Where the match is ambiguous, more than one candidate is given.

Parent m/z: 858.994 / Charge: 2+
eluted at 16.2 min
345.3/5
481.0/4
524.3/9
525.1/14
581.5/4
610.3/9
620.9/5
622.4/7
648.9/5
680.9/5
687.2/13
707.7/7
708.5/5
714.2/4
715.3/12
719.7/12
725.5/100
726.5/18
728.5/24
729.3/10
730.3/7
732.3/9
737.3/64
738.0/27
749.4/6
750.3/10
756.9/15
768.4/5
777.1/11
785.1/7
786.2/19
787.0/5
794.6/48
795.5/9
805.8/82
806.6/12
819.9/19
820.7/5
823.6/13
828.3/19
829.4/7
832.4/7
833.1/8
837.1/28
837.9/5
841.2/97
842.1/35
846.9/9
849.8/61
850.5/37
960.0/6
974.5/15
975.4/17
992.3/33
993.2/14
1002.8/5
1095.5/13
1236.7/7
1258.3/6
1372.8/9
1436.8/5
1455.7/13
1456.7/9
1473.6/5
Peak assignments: y3 345.3, y5 622.4, y6 750.3, y8 992.3, b5 610.3, b6 725.5, b9 1095.5, b11 1372.8, b12 1473.6, b12++ 737.3, y6-H2O 732.3, y8-H2O 974.5, y8-NH3 975.4, y12-H2O++ 715.3, b12-H2O 1455.7, prec-H2O++ 849.8, b6 isotope 726.5, y8 isotope 993.2
Match: RLVIQDKNKYNTPK (prob. 99%)
Elemental formula: C76H129N23O22
Explained intensity: 37%
Backbone bonds with an ion: 6 of 13
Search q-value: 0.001
Protein: Large ribosomal subunit protein uL18 (RPL5, P46777)
Taxon: Homo sapiens
Measured neutral mass: 1715.973 Da
Residues whose order the peaks leave open: R1-Q5, K7-N8, Y10-N11, P13-K14

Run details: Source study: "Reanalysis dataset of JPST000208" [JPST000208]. In terms of species, the sample is from Homo sapiens. The sample: material: cultured cells; health: colorectal cancer; mixed cell lines: SW480 (non-metastatic) and SW620 (metastatic). The sample was digested using trypsin. Which instrument? LTQ Orbitrap Velos. Fragment m/z values are accurate only to about 0.5.